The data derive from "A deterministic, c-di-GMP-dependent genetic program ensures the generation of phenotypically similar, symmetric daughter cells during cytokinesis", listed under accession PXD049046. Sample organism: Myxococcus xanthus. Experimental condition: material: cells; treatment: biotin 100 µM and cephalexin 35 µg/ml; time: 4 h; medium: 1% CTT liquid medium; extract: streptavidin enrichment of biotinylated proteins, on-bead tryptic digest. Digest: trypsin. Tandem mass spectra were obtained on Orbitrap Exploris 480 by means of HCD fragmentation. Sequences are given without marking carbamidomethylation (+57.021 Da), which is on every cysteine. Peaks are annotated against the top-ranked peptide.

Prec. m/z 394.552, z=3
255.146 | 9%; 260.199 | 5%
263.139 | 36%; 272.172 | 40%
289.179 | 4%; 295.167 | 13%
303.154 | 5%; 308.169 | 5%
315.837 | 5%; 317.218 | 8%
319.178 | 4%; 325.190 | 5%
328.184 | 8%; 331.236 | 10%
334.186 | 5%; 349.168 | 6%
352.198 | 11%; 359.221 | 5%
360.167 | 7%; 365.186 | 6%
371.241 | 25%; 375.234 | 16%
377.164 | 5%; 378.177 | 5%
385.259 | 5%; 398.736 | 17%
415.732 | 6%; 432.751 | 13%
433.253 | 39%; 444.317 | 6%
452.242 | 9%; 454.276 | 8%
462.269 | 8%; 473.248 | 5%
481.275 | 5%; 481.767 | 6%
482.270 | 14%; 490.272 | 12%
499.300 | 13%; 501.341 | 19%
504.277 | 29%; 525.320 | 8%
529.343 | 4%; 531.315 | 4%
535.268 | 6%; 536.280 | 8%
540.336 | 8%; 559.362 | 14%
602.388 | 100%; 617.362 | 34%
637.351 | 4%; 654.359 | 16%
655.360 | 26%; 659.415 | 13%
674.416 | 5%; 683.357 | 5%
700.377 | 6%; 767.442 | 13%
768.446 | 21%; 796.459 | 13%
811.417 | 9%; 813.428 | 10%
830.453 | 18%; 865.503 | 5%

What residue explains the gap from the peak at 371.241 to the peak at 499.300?
The peaks are 128.059 apart, matching glutamine (Q) with residue mass 128.059.

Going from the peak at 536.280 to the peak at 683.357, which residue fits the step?
The distance between the peaks is 147.077, which fits the residue mass of phenylalanine (F), 147.068.

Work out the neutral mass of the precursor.
Applying (m/z − 1.00728) × 3 yields 1180.634 Da.

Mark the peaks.
y2 +PR: 272.17
y3 +V: 371.24
y4 +Q: 499.30
y7 +PSF: 830.45
y7^2: 415.73
b3 +LTH: 352.20
b5 +PS: 536.28
b6 +F: 683.36
b7 +Q: 811.42
b9^2 +VP: 504.28
y2-17: 255.15
y4-17: 482.27
y7-17: 813.43
b3-18: 334.19
a6: 655.36
int(QVP): 325.19

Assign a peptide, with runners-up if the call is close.
LTHPSFQVPR, 99%
Looks chimeric with: SLNPLEAHGLK, charge 3, m/z 393.56; its peaks: y2 260.20, y3 317.22, y4 454.28, y6 654.36, y7 767.44